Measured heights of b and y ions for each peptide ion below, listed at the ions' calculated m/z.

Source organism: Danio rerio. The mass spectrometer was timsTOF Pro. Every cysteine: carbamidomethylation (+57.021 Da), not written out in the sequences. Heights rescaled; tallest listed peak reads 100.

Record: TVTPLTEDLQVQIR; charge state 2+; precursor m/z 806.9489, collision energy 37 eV
201.123	40	b(2)
288.203	26	y(2)
302.171	70	b(3)
399.224	45	b(4)
416.262	40	y(3)
512.308	24	b(5)
515.330	49	y(4)
613.356	87	b(6)
643.389	25	y(5)
742.398	23	b(7)
756.473	27	y(6)
857.425	13	b(8)
871.500	11	y(7)
1000.542	49	y(8)
1101.590	100	y(9)
1214.674	27	y(10)
1311.727	13	y(11)
1412.774	11	y(12)

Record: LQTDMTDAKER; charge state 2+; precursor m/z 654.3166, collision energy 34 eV
242.150	21	b(2)
304.162	9	y(2)
343.198	8	b(3)
432.257	7	y(3)
458.225	13	b(4)
503.294	35	y(4)
589.265	37	b(5)
618.321	28	y(5)
690.313	1	b(6)
719.368	56	y(6)
805.340	3	b(7)
850.409	21	y(7)
876.377	2	b(8)
965.436	27	y(8)
1004.472	2	b(9)
1066.483	100	y(9)
1133.514	3	b(10)
1194.542	1	y(10)

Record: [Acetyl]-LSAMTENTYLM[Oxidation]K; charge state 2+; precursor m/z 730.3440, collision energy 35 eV
294.148	57	y(2)
407.232	80	y(3)
570.296	41	y(4)
671.343	100	y(5)
785.386	65	y(6)
914.429	54	y(7)
1015.477	89	y(8)
1146.517	20	y(9)

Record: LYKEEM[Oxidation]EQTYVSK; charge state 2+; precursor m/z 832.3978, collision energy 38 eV
277.155	19	b(2)
333.213	59	y(3)
405.250	14	b(3)
496.277	30	y(4)
534.292	21	b(4)
597.324	83	y(5)
663.335	81	b(5)
725.383	17	y(6)
810.370	100	b(6)
854.425	16	y(7)
1067.471	40	b(8)
1259.546	14	y(10)

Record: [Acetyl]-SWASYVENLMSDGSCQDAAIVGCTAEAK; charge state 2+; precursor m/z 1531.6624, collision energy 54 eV
347.193	57	y(3)
418.230	68	y(4)
474.198	45	b(4)
519.277	35	y(5)
637.262	29	b(5)
679.308	28	y(6)
736.329	100	y(7)
736.330	87	b(6)
835.398	68	y(8)
865.373	8	b(7)
948.482	15	y(9)
979.416	15	b(8)
1019.519	25	y(10)
1090.556	8	y(11)
1092.500	7	b(9)
1205.583	25	y(12)
1223.540	15	b(10)
1310.572	32	b(11)
1493.672	14	y(14)

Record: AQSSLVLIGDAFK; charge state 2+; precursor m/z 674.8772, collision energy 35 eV
287.135	42	b(3)
294.181	16	y(2)
365.218	93	y(3)
374.167	100	b(4)
480.245	74	y(4)
487.251	81	b(5)
537.267	74	y(5)
650.351	96	y(6)
699.404	37	b(7)
763.435	32	y(7)
862.503	82	y(8)
975.587	40	y(9)
1062.619	79	y(10)
1149.651	16	y(11)

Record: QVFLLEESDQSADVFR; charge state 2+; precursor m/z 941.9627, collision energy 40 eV
228.134	55	b(2)
375.203	58	b(3)
488.287	100	b(4)
536.283	14	y(4)
601.371	15	b(5)
607.320	15	y(5)
694.352	13	y(6)
822.410	65	y(7)
859.456	14	b(7)
937.437	52	y(8)
946.488	30	b(8)
1061.515	58	b(9)
1153.512	15	y(10)
1282.555	86	y(11)
1395.639	31	y(12)
1508.723	44	y(13)
1655.791	14	y(14)

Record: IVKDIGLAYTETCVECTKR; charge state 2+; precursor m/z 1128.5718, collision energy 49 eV
404.262	48	y(3)
456.282	100	b(4)
564.292	67	y(4)
569.366	14	b(5)
626.387	58	b(6)
693.335	48	y(5)
739.471	15	b(7)
792.403	77	y(6)
810.508	61	b(8)
973.572	73	b(9)
1053.482	15	y(8)
1182.524	39	y(9)
1283.572	36	y(10)
1446.635	45	y(11)

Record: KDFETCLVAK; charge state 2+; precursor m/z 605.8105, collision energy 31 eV
218.150	44	y(2)
244.129	32	b(2)
317.218	37	y(3)
391.198	100	b(3)
430.302	10	y(4)
520.240	51	b(4)
590.333	8	y(5)
621.288	20	b(5)
691.381	11	y(6)
781.319	39	b(6)
820.423	10	y(7)
894.403	15	b(7)
967.492	35	y(8)
993.471	10	b(8)
1064.508	7	b(9)
1082.519	37	y(9)

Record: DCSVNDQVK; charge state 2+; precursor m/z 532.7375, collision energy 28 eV
246.181	48	y(2)
276.065	20	b(2)
363.097	19	b(3)
374.240	10	y(3)
462.165	5	b(4)
489.267	22	y(4)
576.208	5	b(5)
603.310	50	y(5)
691.235	15	b(6)
702.378	87	y(6)
789.410	100	y(7)
819.294	20	b(7)
918.362	7	b(8)
949.441	13	y(8)

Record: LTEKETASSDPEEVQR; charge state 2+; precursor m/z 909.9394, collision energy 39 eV
402.246	63	y(3)
472.277	32	b(4)
601.319	76	b(5)
702.367	100	b(6)
757.384	93	y(6)
773.404	71	b(7)
1046.475	46	y(9)
1475.697	37	y(13)

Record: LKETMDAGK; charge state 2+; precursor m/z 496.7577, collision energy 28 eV
204.134	26	y(2)
242.186	57	b(2)
275.171	47	y(3)
371.229	100	b(3)
390.198	84	y(4)
472.277	69	b(4)
521.239	10	y(5)
622.286	37	y(6)
718.344	27	b(6)
751.329	56	y(7)
789.381	12	b(7)
879.424	37	y(8)

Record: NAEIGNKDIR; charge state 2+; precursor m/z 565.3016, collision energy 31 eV
288.203	47	y(2)
315.130	27	b(3)
403.230	8	y(3)
428.214	6	b(4)
485.235	45	b(5)
531.325	25	y(4)
599.278	48	b(6)
645.368	30	y(5)
702.389	100	y(6)
727.373	12	b(7)
815.473	57	y(7)
842.400	33	b(8)
944.516	26	y(8)
955.484	13	b(9)
1015.553	11	y(9)

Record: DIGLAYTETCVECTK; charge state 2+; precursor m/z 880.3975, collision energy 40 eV
229.118	14	b(2)
248.160	1	y(2)
286.140	100	b(3)
399.224	33	b(4)
408.191	21	y(3)
470.261	55	b(5)
537.234	33	y(4)
633.324	20	b(6)
636.302	18	y(5)
734.372	16	b(7)
796.333	19	y(6)
863.415	9	b(8)
897.380	41	y(7)
964.462	5	b(9)
1026.423	42	y(8)
1124.493	5	b(10)
1127.471	78	y(9)
1223.561	3	b(11)
1290.534	46	y(10)
1352.604	2	b(12)
1361.571	44	y(11)
1474.655	1	y(12)
1531.677	3	y(13)